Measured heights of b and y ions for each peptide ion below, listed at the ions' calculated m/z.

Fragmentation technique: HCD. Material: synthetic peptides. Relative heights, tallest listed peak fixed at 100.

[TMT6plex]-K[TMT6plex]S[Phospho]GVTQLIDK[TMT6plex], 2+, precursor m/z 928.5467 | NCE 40
1. 376.276  100 = y1+
2. 491.303  24 = y2+
3. 587.428  29 = b1+
4. 604.387  11 = y3+
5. 717.471  8 = y4+
6. 845.529  5 = y5+
7. 910.516  3 = b4+
8. 946.577  8 = y6+
9. 1102.667  6 = y8+

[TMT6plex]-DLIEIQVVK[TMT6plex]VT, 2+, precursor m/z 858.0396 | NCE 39
1. 345.197  100 = b1+
2. 458.281  73 = b2+
3. 571.365  53 = b3+
4. 576.392  26 = y3+
5. 675.460  26 = y4+
6. 700.408  100 = b4+
7. 748.976  51 = b9++
8. 774.529  17 = y5+
9. 798.510  13 = b10++
10. 813.492  37 = b5+
11. 902.587  17 = y6+
12. 941.551  59 = b6+
13. 1015.671  12 = y7+
14. 1040.619  32 = b7+
15. 1139.687  20 = b8+
16. 1144.714  10 = y8+
17. 1257.798  8 = y9+

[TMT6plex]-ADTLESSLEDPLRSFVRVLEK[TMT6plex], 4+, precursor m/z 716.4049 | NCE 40
1. 301.207  4 = b1+
2. 376.276  12 = y1+
3. 416.234  17 = b2+
4. 454.952  1 = y9+++
5. 492.647  1 = y10+++
6. 505.318  12 = y2+
7. 517.282  16 = b3+
8. 524.998  100 = y11+++
9. 560.358  1 = y7++
10. 563.340  5 = y12+++
11. 603.874  7 = y8++
12. 618.402  10 = y3+
13. 630.366  19 = b4+
14. 681.925  1 = y9++
15. 702.070  3 = y16+++
16. 717.471  8 = y4+
17. 745.085  1 = y17+++
18. 759.409  13 = b5+
19. 786.993  18 = y11++
20. 816.462  5 = y19+++
21. 846.441  8 = b6+
22. 854.804  2 = y20+++
23. 872.452  2 = b14++
24. 933.473  9 = b7+
25. 945.986  1 = b15++
26. 995.520  2 = b16++
27. 1009.086  2 = y15++
28. 1046.557  2 = b8+
29. 1052.602  3 = y16++
30. 1117.123  1 = y17++
31. 1173.665  1 = y18++
32. 1175.599  5 = b9+
33. 1290.626  19 = b10+

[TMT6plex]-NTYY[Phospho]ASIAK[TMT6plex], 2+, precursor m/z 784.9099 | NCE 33
1. 344.213  77 = b1+
2. 376.276  100 = y1+
3. 445.261  51 = b2+
4. 447.313  81 = y2+
5. 560.397  16 = y3+
6. 608.324  25 = b3+
7. 647.429  30 = y4+
8. 718.466  24 = y5+
9. 851.354  15 = b4+
10. 922.391  8 = b5+
11. 961.496  11 = y6+
12. 1009.423  5 = b6+
13. 1124.559  12 = y7+
14. 1193.544  11 = b8+

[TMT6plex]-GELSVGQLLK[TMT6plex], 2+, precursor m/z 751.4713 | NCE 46
1. 287.192  27 = b1+
2. 376.276  46 = y1+
3. 416.234  100 = b2+
4. 489.360  20 = y2+
5. 529.318  48 = b3+
6. 602.444  9 = y3+
7. 616.350  70 = b4+
8. 715.419  17 = b5+
9. 730.502  2 = y4+
10. 772.440  25 = b6+
11. 787.524  10 = y5+
12. 886.592  3 = y6+
13. 900.499  26 = b7+
14. 973.624  3 = y7+
15. 1013.583  5 = b8+
16. 1126.667  1 = b9+

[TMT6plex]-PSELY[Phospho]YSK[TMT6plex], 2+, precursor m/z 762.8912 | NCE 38
1. 327.223  4 = b1+
2. 376.276  62 = y1+
3. 414.255  38 = b2+
4. 463.308  60 = y2+
5. 543.298  100 = b3+
6. 626.371  60 = y3+
7. 656.382  57 = b4+
8. 869.401  32 = y4+
9. 899.411  35 = b5+
10. 982.485  35 = y5+
11. 1062.475  15 = b6+
12. 1149.507  9 = b7+
13. 1198.559  11 = y7+

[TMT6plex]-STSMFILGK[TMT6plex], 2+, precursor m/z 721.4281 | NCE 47
1. 317.202  43 = b1+
2. 376.276  28 = y1+
3. 418.250  37 = b2+
4. 433.297  51 = y2+
5. 505.282  98 = b3+
6. 546.381  37 = y3+
7. 636.322  100 = b4+
8. 659.465  14 = y4+
9. 783.391  66 = b5+
10. 806.534  7 = y5+
11. 896.475  15 = b6+
12. 1009.559  4 = b7+

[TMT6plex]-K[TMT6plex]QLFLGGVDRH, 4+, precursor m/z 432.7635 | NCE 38
1. 156.077  17 = y1+
2. 156.593  1 = y2++
3. 263.640  3 = y4++
4. 292.151  4 = y5++
5. 294.218  13 = b1++
6. 312.178  10 = y2+
7. 320.662  4 = y6++
8. 358.247  100 = b2++
9. 414.789  100 = b3++
10. 427.205  15 = y3+
11. 488.323  40 = b4++
12. 526.273  3 = y4+
13. 544.865  3 = b5++
14. 573.376  5 = b6++
15. 583.295  6 = y5+
16. 587.428  2 = b1+
17. 601.887  3 = b7++
18. 640.316  22 = y6+
19. 753.400  3 = y7+

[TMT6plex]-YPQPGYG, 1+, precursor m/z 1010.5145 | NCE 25
1. 239.103  3 = y2+
2. 296.124  1 = y3+
3. 393.177  100 = y4+
4. 393.234  82 = b1+
5. 490.286  5 = b2+
6. 521.235  2 = y5+
7. 618.288  25 = y6+
8. 618.345  45 = b3+
9. 772.419  2 = b5+
10. 935.482  1 = b6+

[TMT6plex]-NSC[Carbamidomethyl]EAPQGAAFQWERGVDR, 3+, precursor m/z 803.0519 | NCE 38
1. 175.119  100 = y1+
2. 195.111  1 = y3++
3. 290.146  5 = y2+
4. 301.672  27 = y5++
5. 344.213  21 = b1+
6. 366.193  3 = y6++
7. 389.214  2 = y3+
8. 431.245  12 = b2+
9. 446.236  19 = y4+
10. 459.233  3 = y7++
11. 523.262  2 = y8++
12. 591.276  16 = b3+
13. 596.797  4 = y9++
14. 602.337  2 = y5+
15. 632.315  3 = y10++
16. 667.834  3 = y11++
17. 696.344  6 = y12++
18. 720.318  68 = b4+
19. 731.379  2 = y6+
20. 791.356  98 = b5+
21. 808.900  25 = y14++
22. 844.419  20 = y15++
23. 908.940  3 = y16++
24. 988.955  6 = y17++
25. 1016.467  6 = b7+
26. 1032.471  7 = y18++
27. 1045.517  4 = y8+
28. 1059.505  2 = b17++
29. 1073.488  4 = b8+
30. 1117.018  27 = b18++
31. 1144.525  4 = b9+
32. 1215.562  5 = b10+

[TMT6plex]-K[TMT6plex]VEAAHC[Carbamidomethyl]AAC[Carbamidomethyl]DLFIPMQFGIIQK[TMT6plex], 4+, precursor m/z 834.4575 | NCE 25
1. 309.213  4 = y3++
2. 376.276  17 = y1+
3. 467.800  3 = y6++
4. 504.334  32 = y2+
5. 531.829  2 = y7++
6. 547.840  1 = b6++
7. 557.950  18 = b11+++
8. 595.644  38 = b12+++
9. 617.418  32 = y3+
10. 644.667  41 = b13+++
11. 645.876  39 = y9++
12. 663.374  2 = b8++
13. 682.362  15 = b14+++
14. 698.892  3 = b9++
15. 702.418  3 = y10++
16. 714.713  2 = b15+++
17. 730.502  5 = y4+
18. 758.393  1 = b16+++
19. 778.908  1 = b10++
20. 787.524  22 = y5+
21. 801.079  4 = b17+++
22. 836.421  9 = b11++
23. 850.102  8 = b18+++
24. 869.109  9 = b19+++
25. 892.963  17 = b12++
26. 906.804  2 = b20+++
27. 934.592  14 = y6+
28. 944.499  1 = b21+++
29. 966.497  51 = b13++
30. 1023.039  100 = b14++
31. 1062.651  4 = y7+
32. 1137.086  5 = b16++
33. 1193.691  2 = y8+
34. 1201.115  4 = b17++
35. 1290.744  27 = y9+
36. 1303.160  3 = b19++

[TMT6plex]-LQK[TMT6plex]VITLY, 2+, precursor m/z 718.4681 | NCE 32
1. 182.081  1 = y1+
2. 295.165  3 = y2+
3. 343.254  9 = b1+
4. 464.323  37 = b4++
5. 471.313  5 = b2+
6. 520.865  72 = b5++
7. 571.389  100 = b6++
8. 627.931  68 = b7++
9. 828.571  2 = b3+
10. 927.639  5 = b4+
11. 965.623  3 = y6+
12. 1040.723  5 = b5+
13. 1093.682  6 = y7+
14. 1141.771  2 = b6+

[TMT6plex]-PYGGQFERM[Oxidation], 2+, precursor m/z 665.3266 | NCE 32
1. 166.053  27 = y1+
2. 322.154  17 = y2+
3. 490.286  30 = b2+
4. 547.308  15 = b3+
5. 582.804  99 = b8++
6. 604.329  33 = b4+
7. 732.388  92 = b5+
8. 783.345  5 = y6+
9. 840.367  13 = y7+
10. 879.456  61 = b6+
11. 1003.430  9 = y8+
12. 1008.499  100 = b7+
13. 1164.600  4 = b8+

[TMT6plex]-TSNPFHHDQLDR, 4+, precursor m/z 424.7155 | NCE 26
1. 175.119  28 = y1+
2. 290.146  9 = y2+
3. 388.856  100 = y9+++
4. 389.191  66 = b8+++
5. 392.191  32 = y6++
6. 403.230  22 = y3+
7. 418.250  38 = b2+
8. 431.877  5 = b9+++
9. 460.720  95 = y7++
10. 531.289  19 = y4+
11. 532.293  69 = b3+
12. 534.255  43 = y8++
13. 582.781  87 = y9++
14. 583.283  64 = b8++
15. 639.802  7 = y10++
16. 646.315  31 = y5+
17. 647.312  11 = b9++
18. 783.374  41 = y6+
19. 920.433  11 = y7+